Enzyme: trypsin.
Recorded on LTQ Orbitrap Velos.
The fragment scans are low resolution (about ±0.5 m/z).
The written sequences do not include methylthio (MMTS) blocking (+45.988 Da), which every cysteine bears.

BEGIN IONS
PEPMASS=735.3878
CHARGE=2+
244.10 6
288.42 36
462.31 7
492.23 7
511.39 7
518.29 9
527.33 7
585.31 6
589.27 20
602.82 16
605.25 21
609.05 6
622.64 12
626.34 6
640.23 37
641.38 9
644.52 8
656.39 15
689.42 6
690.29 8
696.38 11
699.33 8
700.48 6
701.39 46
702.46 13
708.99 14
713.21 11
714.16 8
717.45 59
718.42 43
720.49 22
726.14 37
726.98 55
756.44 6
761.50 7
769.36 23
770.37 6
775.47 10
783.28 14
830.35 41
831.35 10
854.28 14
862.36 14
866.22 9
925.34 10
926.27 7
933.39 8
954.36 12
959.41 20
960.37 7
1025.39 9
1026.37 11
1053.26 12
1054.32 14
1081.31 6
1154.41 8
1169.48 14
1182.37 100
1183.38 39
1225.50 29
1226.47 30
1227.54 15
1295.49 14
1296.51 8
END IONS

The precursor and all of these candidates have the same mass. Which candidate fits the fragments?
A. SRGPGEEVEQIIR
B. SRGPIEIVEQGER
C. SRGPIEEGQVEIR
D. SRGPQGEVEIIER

C; SRGPIEEGQVEIR. Ion matches (b and y): 8 for A, 10 for B, 17 for C and 7 for D.

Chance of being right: 0.99
Labelled peaks:
- 288.42: y2
- 644.52: y5
- 701.39: y6
- 830.35: y7
- 959.41: y8
- 1169.48: y10
- 585.31: y10++
- 1226.47: y11
- 244.10: b2
- 511.39: b5
- 640.23: b6
- 769.36: b7
- 954.36: b9
- 1053.26: b10
- 527.33: b10++
- 1182.37: b11
- 1295.49: b12
- 626.34: y5-H2O
- 726.14: prec-H2O++
- 641.38: b6 isotope
- 702.46: y6 isotope
- 770.37: b7 isotope
- 831.35: y7 isotope
- 960.37: y8 isotope
- 1183.38: b11 isotope
- 1227.54: y11 isotope
- 1296.51: b12 isotope